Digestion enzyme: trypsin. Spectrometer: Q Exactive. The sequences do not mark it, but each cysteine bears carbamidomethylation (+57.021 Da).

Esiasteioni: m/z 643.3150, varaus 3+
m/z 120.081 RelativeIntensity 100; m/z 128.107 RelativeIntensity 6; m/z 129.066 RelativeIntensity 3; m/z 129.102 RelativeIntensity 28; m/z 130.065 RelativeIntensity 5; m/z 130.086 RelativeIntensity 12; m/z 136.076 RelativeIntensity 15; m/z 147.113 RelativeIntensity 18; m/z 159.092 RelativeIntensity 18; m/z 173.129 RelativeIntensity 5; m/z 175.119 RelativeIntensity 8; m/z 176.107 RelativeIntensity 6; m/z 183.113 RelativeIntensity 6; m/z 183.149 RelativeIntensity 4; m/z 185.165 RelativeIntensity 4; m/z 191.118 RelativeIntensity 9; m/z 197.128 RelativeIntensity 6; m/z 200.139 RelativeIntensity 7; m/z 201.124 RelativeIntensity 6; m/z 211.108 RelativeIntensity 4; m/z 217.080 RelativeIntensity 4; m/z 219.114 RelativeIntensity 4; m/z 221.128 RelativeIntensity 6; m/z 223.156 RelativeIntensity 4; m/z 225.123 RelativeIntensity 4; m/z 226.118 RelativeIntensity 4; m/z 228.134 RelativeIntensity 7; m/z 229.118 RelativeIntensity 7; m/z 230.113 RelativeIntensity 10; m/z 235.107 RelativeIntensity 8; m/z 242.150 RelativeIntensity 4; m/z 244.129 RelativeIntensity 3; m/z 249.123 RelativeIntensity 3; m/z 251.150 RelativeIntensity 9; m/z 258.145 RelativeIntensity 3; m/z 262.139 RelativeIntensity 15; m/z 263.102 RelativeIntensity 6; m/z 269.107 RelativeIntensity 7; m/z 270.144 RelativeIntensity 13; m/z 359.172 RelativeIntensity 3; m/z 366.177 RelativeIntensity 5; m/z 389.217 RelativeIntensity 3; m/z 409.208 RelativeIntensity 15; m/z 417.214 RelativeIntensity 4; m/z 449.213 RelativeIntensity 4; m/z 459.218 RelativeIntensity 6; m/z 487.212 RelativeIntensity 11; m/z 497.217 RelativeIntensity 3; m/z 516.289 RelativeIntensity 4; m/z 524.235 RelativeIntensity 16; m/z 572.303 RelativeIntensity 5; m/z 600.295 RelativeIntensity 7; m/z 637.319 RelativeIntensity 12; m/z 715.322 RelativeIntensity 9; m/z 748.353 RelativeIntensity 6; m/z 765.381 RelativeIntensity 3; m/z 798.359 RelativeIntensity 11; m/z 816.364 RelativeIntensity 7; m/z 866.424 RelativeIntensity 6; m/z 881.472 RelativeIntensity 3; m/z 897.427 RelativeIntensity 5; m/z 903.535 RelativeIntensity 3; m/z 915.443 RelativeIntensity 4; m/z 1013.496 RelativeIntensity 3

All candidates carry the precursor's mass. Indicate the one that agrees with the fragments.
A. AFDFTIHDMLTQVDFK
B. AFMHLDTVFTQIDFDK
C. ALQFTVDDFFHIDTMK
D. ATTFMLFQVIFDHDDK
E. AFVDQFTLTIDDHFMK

Option B: AFMHLDTVFTQIDFDK. Compare the matched b and y ions: 3 for A, 14 for B, 1 for C, 2 for D and 3 for E.

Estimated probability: 0.99
Peak annotations:
y1+: 147.113
y2+: 262.139
y3+: 409.208
y4+: 524.235
y5+: 637.319
y6+: 765.381
y7+: 866.424
y8+: 1013.496
b2+: 219.114
b4+: 487.212
b5+: 600.295
b6+: 715.322
b7+: 816.364
b8+: 915.443
y1-H2O+: 129.102
y1-NH3+: 130.086
y2-H2O+: 244.129
y6-NH3+: 748.353
b4-H2O++: 235.107
b7-H2O+: 798.359
b8-H2O+: 897.427
b8-H2O++: 449.213
a2+: 191.118
a4+: 459.218
a5+: 572.303
TV-CO internal: 173.129
TV-H2O internal: 183.113
TV internal: 201.124
DT internal: 217.080
FT-CO internal: 221.128
HL-CO internal: 223.156
LD internal: 229.118
TQ internal: 230.113
QI internal: 242.150
FT internal: 249.123
HL internal: 251.150
DF internal: 263.102
MH internal: 269.107
HLD internal: 366.177
MHLD internal: 497.217
imm F: 120.081